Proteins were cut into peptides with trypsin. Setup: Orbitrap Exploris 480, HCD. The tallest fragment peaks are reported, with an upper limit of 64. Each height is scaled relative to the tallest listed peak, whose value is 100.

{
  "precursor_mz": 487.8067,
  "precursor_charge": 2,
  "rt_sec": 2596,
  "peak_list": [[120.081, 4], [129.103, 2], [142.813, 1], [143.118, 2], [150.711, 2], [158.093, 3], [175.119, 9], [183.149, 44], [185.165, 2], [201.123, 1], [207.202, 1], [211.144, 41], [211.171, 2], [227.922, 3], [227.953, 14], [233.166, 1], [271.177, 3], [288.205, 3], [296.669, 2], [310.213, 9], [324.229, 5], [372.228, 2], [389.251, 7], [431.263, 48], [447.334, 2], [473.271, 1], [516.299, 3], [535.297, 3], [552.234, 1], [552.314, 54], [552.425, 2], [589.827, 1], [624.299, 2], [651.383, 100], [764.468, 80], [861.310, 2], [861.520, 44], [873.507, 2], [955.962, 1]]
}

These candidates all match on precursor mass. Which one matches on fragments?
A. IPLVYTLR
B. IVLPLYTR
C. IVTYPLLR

Answer: A (IPLVYTLR).

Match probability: 0.99
What each peak is: y1 175.12, y2 288.21, y3 389.25, y4 552.31, y5 651.38, y6 764.47, y7 861.52, y7++ 431.26, b2 211.14, b3 324.23, y1-NH3 158.09, y2-NH3 271.18, y3-NH3 372.23, a2 183.15, int. PLV 310.21